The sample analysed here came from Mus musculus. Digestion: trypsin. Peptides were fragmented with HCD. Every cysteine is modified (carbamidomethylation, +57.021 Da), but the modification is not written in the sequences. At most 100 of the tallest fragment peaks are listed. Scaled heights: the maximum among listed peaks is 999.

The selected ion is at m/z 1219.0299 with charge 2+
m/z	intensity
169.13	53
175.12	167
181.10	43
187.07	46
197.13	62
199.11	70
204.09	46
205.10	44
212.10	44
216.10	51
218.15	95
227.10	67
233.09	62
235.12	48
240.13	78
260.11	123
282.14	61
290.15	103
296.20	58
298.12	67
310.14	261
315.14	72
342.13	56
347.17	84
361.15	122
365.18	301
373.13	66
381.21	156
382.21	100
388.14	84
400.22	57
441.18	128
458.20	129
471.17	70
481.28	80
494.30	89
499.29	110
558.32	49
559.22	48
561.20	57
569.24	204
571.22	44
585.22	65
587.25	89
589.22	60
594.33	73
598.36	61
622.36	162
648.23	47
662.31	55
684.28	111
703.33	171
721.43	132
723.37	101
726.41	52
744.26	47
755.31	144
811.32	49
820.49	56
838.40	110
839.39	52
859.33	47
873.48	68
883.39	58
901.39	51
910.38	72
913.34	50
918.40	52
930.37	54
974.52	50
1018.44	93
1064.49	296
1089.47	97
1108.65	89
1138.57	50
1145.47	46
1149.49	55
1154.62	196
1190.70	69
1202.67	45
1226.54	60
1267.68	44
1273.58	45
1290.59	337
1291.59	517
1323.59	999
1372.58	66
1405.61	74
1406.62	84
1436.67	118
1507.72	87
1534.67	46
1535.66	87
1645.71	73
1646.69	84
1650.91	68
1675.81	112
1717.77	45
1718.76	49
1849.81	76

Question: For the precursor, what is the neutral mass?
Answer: It is 2436.045 Da, since (m/z − 1.00728) × 2 gives that value.

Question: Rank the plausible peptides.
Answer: [Acetyl]-MSQGDSNPAAIPHAAEDIQGDDR (probable)

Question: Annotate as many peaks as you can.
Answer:
y_12	1323.59
y_6	703.33
y_1	175.12
a_3	361.15
y_13	1436.67
y_16	1675.81
y_16^2	838.40
y_2	290.15
y_10	1089.47
y_9	1018.44
y_14	1507.72
y_3-17	388.14
internal PAA	240.13
a_2	233.09
y_11	1226.54
b_5	561.20
y_12^2	662.31
b_9	930.37
b_9-17	913.34
b_6	648.23
b_8	859.33
b_7-18	744.26

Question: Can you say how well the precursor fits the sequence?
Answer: The calculated value is m/z 1219.0379, and the resulting error is -6.5 ppm.